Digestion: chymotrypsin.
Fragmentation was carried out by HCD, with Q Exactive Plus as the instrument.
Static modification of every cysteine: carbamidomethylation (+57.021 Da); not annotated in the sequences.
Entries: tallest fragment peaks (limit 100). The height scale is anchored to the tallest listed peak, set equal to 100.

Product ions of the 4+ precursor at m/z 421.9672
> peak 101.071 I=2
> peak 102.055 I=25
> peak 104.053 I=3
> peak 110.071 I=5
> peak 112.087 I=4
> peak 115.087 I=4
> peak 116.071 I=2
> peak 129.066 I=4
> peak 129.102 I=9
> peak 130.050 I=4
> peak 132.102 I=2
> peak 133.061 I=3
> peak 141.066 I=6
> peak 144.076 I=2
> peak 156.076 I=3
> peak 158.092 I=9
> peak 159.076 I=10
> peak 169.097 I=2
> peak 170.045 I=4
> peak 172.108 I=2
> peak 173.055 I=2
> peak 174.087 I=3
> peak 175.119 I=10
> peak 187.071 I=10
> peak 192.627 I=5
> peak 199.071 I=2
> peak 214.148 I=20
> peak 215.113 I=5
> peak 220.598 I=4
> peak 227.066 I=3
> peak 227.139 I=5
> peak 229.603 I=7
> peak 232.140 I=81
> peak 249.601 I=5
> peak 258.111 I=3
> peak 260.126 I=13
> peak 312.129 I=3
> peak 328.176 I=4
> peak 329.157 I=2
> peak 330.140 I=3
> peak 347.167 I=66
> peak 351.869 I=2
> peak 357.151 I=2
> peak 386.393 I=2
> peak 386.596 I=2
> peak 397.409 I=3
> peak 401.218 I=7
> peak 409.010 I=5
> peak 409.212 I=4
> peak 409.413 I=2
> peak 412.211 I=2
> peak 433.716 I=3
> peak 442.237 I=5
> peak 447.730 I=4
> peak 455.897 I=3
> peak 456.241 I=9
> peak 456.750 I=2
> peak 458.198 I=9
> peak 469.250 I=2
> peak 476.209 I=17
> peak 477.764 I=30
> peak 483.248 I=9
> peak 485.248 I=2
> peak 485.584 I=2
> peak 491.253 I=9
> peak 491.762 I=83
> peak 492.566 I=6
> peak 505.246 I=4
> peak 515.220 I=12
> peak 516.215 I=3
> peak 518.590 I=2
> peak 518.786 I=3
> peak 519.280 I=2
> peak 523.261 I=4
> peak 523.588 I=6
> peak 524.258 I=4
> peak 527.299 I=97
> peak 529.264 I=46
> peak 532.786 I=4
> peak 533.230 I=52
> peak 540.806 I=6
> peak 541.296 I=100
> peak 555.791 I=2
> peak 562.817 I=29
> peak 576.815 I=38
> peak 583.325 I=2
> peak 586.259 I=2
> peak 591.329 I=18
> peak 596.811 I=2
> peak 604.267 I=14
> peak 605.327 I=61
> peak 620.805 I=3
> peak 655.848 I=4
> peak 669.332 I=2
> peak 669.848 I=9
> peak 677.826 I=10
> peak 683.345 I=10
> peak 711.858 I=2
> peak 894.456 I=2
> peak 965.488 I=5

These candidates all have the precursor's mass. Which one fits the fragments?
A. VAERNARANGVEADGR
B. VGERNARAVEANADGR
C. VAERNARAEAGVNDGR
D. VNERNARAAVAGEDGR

Answer D: VNERNARAAVAGEDGR. Matched b and y ions stand at 9 for A, 8 for B, 7 for C and 16 for D.

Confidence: 0.99
Peak annotations: 101.071: int AG-CO | 102.055: immonium E | 112.087: immonium R-NH3 | 129.066: int AG | 158.092: y1-NH3 | 159.076: int GE-CO | 173.055: int DG | 174.087: y3(2+) | 175.119: y1 | 187.071: int GE | 215.113: y2-NH3 | 229.603: y4-H2O(2+) | 232.140: y2 | 258.111: y5-H2O(2+) | 328.176: b9(3+) | 329.157: y3-H2O | 330.140: y3-NH3 | 347.167: y3 | 412.211: b7-NH3(2+) | 447.730: b8-NH3(2+) | 456.241: b8(2+) | 458.198: y4-H2O | 476.209: y4 | 483.248: b9-NH3(2+) | 491.253: y14(3+) | 491.762: b9(2+) | 515.220: y5-H2O | 529.264: y15(3+) | 532.786: b10-NH3(2+) | 533.230: y5 | 541.296: b10(2+) | 576.815: b11(2+) | 586.259: y6-H2O | 596.811: b12-NH3(2+) | 604.267: y6 | 605.327: b12(2+) | 669.848: b13(2+) | 894.456: b8-NH3 | 965.488: b9-NH3